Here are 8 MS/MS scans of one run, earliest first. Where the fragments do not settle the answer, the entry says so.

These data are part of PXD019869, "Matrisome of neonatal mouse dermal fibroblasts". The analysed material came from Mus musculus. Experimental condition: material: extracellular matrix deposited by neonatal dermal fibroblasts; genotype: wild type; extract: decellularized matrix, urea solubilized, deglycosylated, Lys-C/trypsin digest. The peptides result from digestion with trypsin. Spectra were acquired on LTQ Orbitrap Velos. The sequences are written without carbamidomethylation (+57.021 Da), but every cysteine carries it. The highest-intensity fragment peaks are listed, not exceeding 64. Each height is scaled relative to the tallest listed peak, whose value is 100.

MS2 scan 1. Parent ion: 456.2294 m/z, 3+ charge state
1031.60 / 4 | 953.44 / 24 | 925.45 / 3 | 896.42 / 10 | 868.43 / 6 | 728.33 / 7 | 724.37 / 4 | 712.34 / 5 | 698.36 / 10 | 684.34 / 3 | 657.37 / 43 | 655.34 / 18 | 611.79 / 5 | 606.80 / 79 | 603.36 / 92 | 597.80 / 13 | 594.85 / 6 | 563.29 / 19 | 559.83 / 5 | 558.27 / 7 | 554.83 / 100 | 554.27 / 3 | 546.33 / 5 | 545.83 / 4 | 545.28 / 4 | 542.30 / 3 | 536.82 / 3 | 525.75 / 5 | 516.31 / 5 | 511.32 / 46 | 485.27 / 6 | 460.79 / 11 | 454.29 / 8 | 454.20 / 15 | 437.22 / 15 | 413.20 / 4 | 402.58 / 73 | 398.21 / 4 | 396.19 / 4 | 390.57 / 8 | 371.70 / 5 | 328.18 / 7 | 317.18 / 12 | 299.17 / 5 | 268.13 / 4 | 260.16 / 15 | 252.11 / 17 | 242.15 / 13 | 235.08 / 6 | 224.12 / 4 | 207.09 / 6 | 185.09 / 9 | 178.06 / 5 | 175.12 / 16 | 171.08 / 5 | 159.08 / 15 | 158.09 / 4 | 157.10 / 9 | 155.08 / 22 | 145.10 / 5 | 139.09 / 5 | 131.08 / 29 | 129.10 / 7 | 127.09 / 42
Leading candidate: GPSGERGAP[Oxidation]GPAGP[Oxidation]K
Conf.: moderate, 75%
Could also be: nothing close
Ion assignments: 127.09 a2; 129.10 y1-H2O; 155.08 b2; 242.15 y2-H2O; 260.16 y2; 268.13 internal P[Oxidation]GP; 299.17 y3-H2O; 317.18 y3; 328.18 y7^2+; 396.19 internal P[Oxidation]GPAG; 413.20 b9^2+; 437.22 y14^3+; 485.27 y5; 525.75 b12^2+; 542.30 y6; 554.27 b13^2+; 563.29 y12^2+; 597.80 y13-H2O^2+; 606.80 y13^2+; 655.34 y7; 684.34 a8; 712.34 b8

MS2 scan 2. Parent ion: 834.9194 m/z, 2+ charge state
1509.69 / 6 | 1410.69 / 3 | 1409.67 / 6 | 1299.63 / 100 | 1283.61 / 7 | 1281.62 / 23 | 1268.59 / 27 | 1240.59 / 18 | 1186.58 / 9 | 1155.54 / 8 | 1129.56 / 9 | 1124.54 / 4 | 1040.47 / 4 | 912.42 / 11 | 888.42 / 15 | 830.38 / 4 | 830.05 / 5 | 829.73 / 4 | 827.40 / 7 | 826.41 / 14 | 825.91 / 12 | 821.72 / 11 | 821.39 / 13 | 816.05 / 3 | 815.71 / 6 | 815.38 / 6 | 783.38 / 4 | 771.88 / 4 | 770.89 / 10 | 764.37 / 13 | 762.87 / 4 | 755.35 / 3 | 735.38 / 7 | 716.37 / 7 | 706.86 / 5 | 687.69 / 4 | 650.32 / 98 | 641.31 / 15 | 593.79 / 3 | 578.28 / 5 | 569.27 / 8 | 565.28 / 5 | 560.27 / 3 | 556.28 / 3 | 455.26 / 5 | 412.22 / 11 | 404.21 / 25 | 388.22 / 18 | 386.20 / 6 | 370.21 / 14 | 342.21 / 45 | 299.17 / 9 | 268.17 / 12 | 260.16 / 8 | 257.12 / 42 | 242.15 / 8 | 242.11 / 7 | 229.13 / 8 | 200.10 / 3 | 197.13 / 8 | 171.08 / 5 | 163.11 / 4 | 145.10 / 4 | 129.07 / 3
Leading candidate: GAAGLP[Oxidation]GP[Oxidation]KGDRGDAGP[Oxidation]K
Conf.: moderate, 75%
Could also be: nothing close
Ion assignments: 129.07 b2; 171.08 internal P[Oxidation]G; 200.10 b3; 229.13 a4; 242.11 internal AGP[Oxidation]; 242.15 y2-H2O; 257.12 b4; 260.16 y2; 299.17 y3-H2O; 342.21 a5; 370.21 b5; 388.22 y4; 412.22 internal P[Oxidation]GP[Oxidation]K; 556.28 y11-H2O^2+; 560.27 y6; 565.28 y11^2+; 593.79 y12^2+; 641.31 b14^2+; 650.32 y13^2+; 706.86 y14^2+; 716.37 y7; 735.38 y15^2+; 770.89 y16^2+; 825.91 precursor-H2O^2+; 826.41 precursor-NH3^2+; 888.42 y9; 1129.56 y11; 1186.58 y12; 1281.62 b14; 1299.63 y13; 1409.67 b16

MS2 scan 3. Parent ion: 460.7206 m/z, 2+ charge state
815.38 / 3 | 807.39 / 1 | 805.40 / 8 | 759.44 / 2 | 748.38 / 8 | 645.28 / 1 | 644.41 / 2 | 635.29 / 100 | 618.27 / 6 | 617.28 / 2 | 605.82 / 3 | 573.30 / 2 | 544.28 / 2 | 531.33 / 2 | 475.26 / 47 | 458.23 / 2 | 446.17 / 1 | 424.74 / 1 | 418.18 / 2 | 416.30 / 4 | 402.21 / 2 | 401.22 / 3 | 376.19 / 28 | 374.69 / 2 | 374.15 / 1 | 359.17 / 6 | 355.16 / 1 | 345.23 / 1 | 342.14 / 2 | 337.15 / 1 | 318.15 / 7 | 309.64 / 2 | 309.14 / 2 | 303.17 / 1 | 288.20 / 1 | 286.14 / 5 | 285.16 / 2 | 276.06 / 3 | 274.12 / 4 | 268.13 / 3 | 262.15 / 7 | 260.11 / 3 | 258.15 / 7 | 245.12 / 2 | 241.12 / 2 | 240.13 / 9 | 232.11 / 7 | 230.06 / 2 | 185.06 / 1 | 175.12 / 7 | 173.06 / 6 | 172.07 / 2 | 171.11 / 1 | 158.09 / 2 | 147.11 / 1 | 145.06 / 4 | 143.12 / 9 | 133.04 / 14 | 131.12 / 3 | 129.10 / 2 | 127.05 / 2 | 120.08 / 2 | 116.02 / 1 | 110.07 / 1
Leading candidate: N[Deamidated]GLCVNSR
Conf.: strong, 90%
Could also be: nothing close
Bonds covered: 7 of 7; Protein match: Fibrillin-1 (Fbn1, Q61554)
Ion assignments: 133.04 C(cam) immonium; 143.12 internal GL-CO; 145.06 a2; 158.09 y1-NH3; 171.11 internal GL; 173.06 b2; 175.12 y1; 232.11 internal CV-CO; 245.12 y2-NH3; 258.15 a3; 260.11 internal CV; 262.15 y2; 268.13 b3-H2O; 274.12 internal LC; 286.14 b3; 309.14 y5-H2O^2+; 309.64 y5-NH3^2+; 318.15 y5^2+; 359.17 y3-NH3; 374.15 internal CVN; 374.69 y6^2+; 376.19 y3; 418.18 a4; 446.17 b4; 458.23 y4-NH3; 475.26 y4; 617.28 y5-H2O; 618.27 y5-NH3; 635.29 y5; 748.38 y6; 805.40 y7

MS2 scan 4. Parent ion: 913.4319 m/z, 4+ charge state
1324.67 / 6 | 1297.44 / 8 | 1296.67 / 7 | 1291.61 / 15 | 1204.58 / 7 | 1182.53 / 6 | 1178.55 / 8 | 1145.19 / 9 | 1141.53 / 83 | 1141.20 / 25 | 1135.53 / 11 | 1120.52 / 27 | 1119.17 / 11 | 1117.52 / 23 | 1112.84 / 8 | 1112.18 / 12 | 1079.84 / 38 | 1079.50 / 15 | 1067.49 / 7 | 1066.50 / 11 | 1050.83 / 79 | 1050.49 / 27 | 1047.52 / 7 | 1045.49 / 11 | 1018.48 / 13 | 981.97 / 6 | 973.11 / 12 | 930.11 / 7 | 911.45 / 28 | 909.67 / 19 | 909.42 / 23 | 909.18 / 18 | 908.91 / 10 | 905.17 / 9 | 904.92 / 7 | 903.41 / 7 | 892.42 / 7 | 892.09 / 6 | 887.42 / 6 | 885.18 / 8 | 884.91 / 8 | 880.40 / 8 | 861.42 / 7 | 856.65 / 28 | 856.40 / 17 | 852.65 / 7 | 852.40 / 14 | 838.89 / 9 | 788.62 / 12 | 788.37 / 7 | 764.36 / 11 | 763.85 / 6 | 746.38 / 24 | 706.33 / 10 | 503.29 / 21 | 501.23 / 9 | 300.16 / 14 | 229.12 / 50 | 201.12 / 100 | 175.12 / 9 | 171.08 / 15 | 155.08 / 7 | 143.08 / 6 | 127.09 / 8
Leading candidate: DIANSPHELYRN[Deamidated]NYATMRPDSTEIDQDTINR
Conf.: weak, 50%
Could also be: DIANSPHELYRNNYATMRPDSTEIDQDTINR picked at isotope +1 [very weak, 35%]
The extra dalton could be deamidation or an isotope peak.
Protein match: Collagen alpha-2(VI) chain (Col6a2, Q02788)
Ion assignments under the best match: 175.12 y1; 201.12 a2; 229.12 b2; 300.16 b3; 501.23 b5; 503.29 y4; 706.33 b12^2+; 746.38 y6; 856.40 y29^4+; 856.65 y29^4+ iso1; 861.42 y7; 880.40 b15^2+; 892.09 y22^3+; 908.91 precursor-H2O^4+; 909.18 precursor-NH3^4+; 909.42 precursor-NH3^4+ iso1; 981.97 y17^2+; 1018.48 y25^3+; 1050.83 y26^3+; 1079.84 y27^3+; 1120.52 y19^2+; 1141.53 y29^3+; 1204.58 y10; 1291.61 y11

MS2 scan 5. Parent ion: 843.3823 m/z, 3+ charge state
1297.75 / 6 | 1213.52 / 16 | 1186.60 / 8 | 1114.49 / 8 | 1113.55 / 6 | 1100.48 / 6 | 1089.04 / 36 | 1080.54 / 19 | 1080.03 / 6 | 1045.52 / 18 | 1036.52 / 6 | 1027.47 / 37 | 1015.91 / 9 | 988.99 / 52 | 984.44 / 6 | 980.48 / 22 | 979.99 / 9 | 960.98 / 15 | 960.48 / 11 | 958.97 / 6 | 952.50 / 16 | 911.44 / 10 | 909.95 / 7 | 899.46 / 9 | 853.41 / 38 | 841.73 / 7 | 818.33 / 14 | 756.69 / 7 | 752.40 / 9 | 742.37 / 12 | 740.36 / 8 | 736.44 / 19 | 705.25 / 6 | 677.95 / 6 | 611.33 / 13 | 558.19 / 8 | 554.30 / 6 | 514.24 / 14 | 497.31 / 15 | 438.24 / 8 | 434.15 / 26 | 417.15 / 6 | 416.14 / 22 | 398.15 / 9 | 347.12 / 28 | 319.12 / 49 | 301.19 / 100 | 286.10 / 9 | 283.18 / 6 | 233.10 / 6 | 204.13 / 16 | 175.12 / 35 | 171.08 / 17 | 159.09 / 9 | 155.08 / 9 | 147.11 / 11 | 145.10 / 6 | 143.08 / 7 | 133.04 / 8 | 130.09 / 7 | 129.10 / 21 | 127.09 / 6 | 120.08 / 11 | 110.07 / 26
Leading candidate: MEHCFLKWDEDECIHPVPGK picked at isotope +1
Conf.: strong, 90%
Could also be: nothing close
Bonds covered: 8 of 19; Protein match: Fibrillin-2 (Fbn2, Q61555)
Ion assignments: 110.07 H immonium; 120.08 F immonium; 129.10 y1-H2O; 130.09 y1-NH3; 133.04 C(cam) immonium; 147.11 y1; 159.09 W immonium; 204.13 y2; 233.10 a2; 283.18 y3-H2O; 301.19 y3; 398.15 b3; 497.31 y5; 705.25 b5; 818.33 b6; 1015.91 b15^2+; 1036.52 y9; 1114.49 b8-H2O

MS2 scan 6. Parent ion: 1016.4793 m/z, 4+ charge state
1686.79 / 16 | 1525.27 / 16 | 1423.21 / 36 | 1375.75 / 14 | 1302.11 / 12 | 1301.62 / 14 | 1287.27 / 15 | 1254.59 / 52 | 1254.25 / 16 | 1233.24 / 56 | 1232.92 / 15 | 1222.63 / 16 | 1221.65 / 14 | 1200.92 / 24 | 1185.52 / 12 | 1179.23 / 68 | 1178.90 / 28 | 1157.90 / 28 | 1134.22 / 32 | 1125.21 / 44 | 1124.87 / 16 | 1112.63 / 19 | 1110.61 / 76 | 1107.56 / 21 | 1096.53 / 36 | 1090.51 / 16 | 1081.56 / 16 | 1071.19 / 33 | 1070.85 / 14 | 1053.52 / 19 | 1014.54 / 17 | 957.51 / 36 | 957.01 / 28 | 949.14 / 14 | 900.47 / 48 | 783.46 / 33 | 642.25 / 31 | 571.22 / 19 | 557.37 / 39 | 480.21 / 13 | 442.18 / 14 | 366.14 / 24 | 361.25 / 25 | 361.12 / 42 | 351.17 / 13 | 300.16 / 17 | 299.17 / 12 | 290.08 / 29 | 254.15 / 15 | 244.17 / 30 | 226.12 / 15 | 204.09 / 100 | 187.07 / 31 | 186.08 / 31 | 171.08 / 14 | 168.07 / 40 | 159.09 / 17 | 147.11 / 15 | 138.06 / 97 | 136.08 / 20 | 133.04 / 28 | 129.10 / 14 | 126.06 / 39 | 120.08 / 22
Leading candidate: EGICEALEDSGGRQDSAAWDLPQQAHQPTEPEPVTIK picked at isotope +3
Conf.: moderate, 75%
Could also be: EGICEALEDSGGRQ[Deamidated]DSAAWDLPQQAHQPTEPEPVTIK picked at isotope +2 [very weak, 15%]
The extra dalton could be deamidation or an isotope peak.
Protein match: Matrilin-2 (Matn2, O08746)
Ion assignments under the best match: 129.10 y1-H2O; 133.04 C(cam) immonium; 147.11 y1; 159.09 W immonium; 187.07 b2; 300.16 b3; 361.12 internal CEA; 361.25 y3; 442.18 b4-H2O; 557.37 y5; 571.22 b5-H2O; 642.25 b6-H2O; 783.46 y7; 900.47 y16^2+; 957.01 y17^2+; 957.51 y17^2+ iso1; 1014.54 y18^2+; 1053.52 y29^3+; 1096.53 y30^3+; 1107.56 y19^2+; 1110.61 y10; 1134.22 y31^3+; 1157.90 y32^3+; 1200.92 y33^3+; 1221.65 y11-NH3; 1254.25 y34^3+; 1254.59 y34^3+ iso1

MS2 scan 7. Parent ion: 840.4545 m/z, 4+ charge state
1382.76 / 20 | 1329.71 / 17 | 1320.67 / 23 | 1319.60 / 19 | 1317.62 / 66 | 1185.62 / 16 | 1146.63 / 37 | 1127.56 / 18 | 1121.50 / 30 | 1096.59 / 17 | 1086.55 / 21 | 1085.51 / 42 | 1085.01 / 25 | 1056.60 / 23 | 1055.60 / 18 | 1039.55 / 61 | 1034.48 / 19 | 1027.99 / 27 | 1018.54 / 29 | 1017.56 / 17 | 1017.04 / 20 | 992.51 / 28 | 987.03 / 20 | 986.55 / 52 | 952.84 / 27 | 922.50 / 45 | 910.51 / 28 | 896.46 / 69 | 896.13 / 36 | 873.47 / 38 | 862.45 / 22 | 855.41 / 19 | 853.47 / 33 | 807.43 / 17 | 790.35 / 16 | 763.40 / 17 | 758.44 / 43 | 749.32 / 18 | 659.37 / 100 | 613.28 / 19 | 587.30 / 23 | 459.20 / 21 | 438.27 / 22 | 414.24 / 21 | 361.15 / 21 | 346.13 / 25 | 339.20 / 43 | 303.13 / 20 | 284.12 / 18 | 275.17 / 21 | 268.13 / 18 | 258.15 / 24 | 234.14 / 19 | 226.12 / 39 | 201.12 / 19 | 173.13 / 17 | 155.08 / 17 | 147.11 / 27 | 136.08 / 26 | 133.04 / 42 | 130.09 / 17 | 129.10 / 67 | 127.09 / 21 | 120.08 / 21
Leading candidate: no confident match

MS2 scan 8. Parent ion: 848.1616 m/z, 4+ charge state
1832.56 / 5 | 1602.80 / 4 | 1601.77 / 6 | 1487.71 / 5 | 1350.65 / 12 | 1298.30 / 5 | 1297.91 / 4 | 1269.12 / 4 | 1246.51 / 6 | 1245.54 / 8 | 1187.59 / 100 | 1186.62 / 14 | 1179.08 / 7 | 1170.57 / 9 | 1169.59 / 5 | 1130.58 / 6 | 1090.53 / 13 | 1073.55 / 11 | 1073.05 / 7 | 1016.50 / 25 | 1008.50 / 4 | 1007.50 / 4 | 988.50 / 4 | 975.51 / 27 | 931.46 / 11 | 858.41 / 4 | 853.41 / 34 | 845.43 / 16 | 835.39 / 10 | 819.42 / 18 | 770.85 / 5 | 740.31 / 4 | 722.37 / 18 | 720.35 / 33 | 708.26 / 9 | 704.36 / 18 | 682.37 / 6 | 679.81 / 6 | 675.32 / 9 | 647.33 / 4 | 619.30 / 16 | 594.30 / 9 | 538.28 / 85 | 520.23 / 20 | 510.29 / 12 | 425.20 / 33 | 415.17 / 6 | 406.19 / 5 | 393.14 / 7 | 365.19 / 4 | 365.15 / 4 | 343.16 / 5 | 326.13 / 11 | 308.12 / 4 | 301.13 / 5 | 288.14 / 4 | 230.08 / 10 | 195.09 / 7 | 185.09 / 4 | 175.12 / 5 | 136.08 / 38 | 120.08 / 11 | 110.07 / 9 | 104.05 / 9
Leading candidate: HGMVIPSMYNN[Deamidated]LGLFINHYPN[Deamidated]GVVTVNCAR
Conf.: moderate, 65%
Could also be: HGMVIPSMYN[Deamidated]NLGLFINHYPN[Deamidated]GVVTVNCAR [very weak, 35%]
Localization is not certain.
Protein match: Periostin (Postn, Q62009)
Ion assignments under the best match: 104.05 M immonium; 110.07 H immonium; 120.08 F immonium; 136.08 Y immonium; 175.12 y1; 185.09 internal PS; 195.09 b2; 230.08 internal NN[Deamidated]; 288.14 internal GMV; 301.13 internal HY; 308.12 b3-H2O; 326.13 b3; 343.16 internal NN[Deamidated]L; 365.19 internal INH; 393.14 internal YNN[Deamidated]; 406.19 y3; 415.17 internal NHY; 425.20 b4; 510.29 a5; 520.23 y4; 538.28 b5; 594.30 y11^2+; 619.30 y5; 679.81 b12^2+; 704.36 b7-H2O; 720.35 y6; 722.37 b7; 819.42 y7; 835.39 b8-H2O; 853.41 b8; 931.46 y16^2+; 975.51 y9; 1007.50 y18-H2O^2+; 1016.50 y18^2+; 1073.05 y19^2+; 1073.55 y19^2+ iso1; 1090.53 y10; 1179.08 y21-NH3^2+; 1187.59 y11; 1245.54 b11; 1269.12 y22^2+; 1350.65 y12; 1487.71 y13